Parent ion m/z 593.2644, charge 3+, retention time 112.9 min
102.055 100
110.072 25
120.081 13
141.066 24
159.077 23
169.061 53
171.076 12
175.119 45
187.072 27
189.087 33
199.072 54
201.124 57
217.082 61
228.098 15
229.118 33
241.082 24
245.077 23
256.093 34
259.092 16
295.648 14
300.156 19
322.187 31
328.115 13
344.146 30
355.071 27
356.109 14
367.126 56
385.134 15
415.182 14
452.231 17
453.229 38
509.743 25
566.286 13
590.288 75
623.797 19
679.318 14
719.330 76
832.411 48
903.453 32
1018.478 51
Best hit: EGSEEDLDALEHMFR
Confidence: firm
Other possibilities: none in contention
Mods: none; Chemical formula: C74H112N20O29S; Precursor error: +5.0 ppm; Matched intensity: 88%; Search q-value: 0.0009; Protein: Caspase-14 (CASP14, P31944); Species: Homo sapiens; Neutral mass: 1776.771 Da; Order taken from the database: E1-G2, S3-E5
Labelled peaks:
102.055  a1
110.072  imm H
120.081  imm F
159.077  a2
169.061  b2-H2O
175.119  y1
187.072  b2
189.087  int SE-CO
199.072  int SE-H2O
201.124  int DL-CO
217.082  int SE
229.118  int DL
241.082  int EE-H2O
245.077  int ED
256.093  b3-H2O
259.092  int EE
295.648  y4 2+
300.156  int LDA
322.187  y2
344.146  int DLD
385.134  b4-H2O
415.182  int DLDA
452.231  y7 2+
453.229  y3
509.743  y8 2+
566.286  y9 2+
590.288  y4
623.797  y10 2+
679.318  y11-H2O 2+
719.330  y5
832.411  y6
903.453  y7
1018.478  y8

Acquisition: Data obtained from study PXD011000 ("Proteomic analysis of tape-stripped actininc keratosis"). Sample from Homo sapiens. Protease for the digest: trypsin. Instrument and fragmentation method: Q Exactive, HCD.